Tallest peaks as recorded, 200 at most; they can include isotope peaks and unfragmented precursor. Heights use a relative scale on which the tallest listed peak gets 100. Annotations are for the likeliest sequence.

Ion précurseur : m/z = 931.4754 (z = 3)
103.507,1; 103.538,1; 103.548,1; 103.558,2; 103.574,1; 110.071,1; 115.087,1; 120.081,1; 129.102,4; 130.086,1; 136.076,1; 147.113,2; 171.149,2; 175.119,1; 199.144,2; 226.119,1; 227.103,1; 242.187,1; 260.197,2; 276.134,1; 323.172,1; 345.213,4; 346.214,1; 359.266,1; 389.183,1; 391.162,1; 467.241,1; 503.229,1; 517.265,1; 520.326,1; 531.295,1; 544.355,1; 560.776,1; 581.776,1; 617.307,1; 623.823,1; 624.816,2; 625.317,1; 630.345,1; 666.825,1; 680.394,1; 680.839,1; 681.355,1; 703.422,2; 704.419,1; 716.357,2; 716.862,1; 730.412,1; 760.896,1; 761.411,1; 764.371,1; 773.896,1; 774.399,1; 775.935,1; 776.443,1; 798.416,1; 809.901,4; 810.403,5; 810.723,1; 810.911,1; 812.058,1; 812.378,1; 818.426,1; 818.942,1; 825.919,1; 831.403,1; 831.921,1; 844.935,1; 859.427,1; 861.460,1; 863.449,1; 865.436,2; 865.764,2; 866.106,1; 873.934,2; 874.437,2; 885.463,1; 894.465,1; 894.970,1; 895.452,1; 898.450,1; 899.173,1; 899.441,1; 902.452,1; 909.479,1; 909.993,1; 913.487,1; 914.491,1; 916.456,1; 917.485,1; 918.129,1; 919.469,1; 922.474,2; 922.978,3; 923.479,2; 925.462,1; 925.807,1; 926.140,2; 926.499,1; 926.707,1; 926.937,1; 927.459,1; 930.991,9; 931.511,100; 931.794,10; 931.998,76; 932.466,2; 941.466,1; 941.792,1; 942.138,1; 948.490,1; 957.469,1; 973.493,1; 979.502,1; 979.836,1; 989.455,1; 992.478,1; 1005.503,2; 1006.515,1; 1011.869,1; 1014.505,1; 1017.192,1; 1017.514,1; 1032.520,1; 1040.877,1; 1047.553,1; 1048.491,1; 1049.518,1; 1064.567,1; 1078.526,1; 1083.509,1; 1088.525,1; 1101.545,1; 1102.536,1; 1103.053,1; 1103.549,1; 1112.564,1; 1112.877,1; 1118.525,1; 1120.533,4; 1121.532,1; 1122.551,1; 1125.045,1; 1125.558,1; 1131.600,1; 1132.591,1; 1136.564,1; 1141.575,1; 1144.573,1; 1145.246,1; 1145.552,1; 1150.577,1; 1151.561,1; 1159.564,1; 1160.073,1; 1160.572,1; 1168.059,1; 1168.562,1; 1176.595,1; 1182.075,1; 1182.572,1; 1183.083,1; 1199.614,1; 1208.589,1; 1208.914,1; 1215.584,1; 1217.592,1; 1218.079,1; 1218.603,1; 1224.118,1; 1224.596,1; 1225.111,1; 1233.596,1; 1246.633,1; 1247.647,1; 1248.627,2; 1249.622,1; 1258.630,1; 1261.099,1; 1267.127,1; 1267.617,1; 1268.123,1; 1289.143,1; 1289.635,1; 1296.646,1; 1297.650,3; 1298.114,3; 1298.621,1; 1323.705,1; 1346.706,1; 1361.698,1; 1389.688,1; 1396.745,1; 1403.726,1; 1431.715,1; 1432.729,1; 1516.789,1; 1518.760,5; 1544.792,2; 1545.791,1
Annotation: 147.113 y1; 260.197 y2; 359.266 y3; 544.355 y5; 730.412 y7; 861.460 y8; 948.490 y9; 1005.503 y10; 1120.533 y11; 560.776 y11 2+; 1248.627 y12; 624.816 y12 2+; 1361.698 y13; 681.355 y13 2+; 773.896 y15 2+; 831.403 y16 2+; 1224.118 y22 2+; 1297.650 y23 2+; 865.436 y23 3+; 898.450 y24 3+; 199.144 b2; 1032.520 b8; 1131.600 b9; 1246.633 b10; 623.823 b10 2+; 680.839 b11 2+; 1431.715 b12; 716.357 b12 2+; 1544.792 b13; 894.465 b15 2+; 922.978 b16 2+; 1125.045 b20 2+; 1182.075 b21 2+; 1217.592 b22 2+; 1267.127 b23 2+; 129.102 y1-H2O; 130.086 y1-NH3; 242.187 y2-H2O; 1102.536 y11-H2O; 1151.561 y21-NH3 2+; 1215.584 y22-NH3 2+; 1289.143 y23-NH3 2+; 1014.505 b8-H2O; 764.371 b13-NH3 2+; 885.463 b15-H2O 2+; 957.469 b17-H2O 2+; 1208.589 b22-H2O 2+; 171.149 a2; 1516.789 a13; 925.462 p-H2O 3+; 276.134 int(FQ); 391.162 int(FQD); 120.081 imm. F; 625.317 y12 2+ 13C; 716.862 b12 2+ 13C; 774.399 y15 2+ 13C; 865.764 y23 3+ 13C; 866.106 y23 3+ 13C2; 894.970 b15 2+ 13C; 923.479 b16 2+ 13C; 1006.515 y10 13C; 1121.532 y11 13C; 1182.572 b21 2+ 13C; 1183.083 b21 2+ 13C2; 1247.647 b10 13C; 1249.622 y12 13C; 1289.635 y23-NH3 2+ 13C; 1432.729 b12 13C; 1545.791 b13 13C
Candidate: VVFQDLC(pam)RVDNAIKDGSMGENAVLK
Estimated confidence: likely
Not ruled out: none close

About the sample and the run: The specimen is from Akkermansia muciniphila ATCC BAA-835. Recorded for this sample: strain: MucT (ATCC BAA-835); material: cells; medium: basal medium; treatment: vehicle control; time: 12 h. Protease for the digest: trypsin. Mass spectrometer: Orbitrap Exploris 480. Fragmentation method: HCD.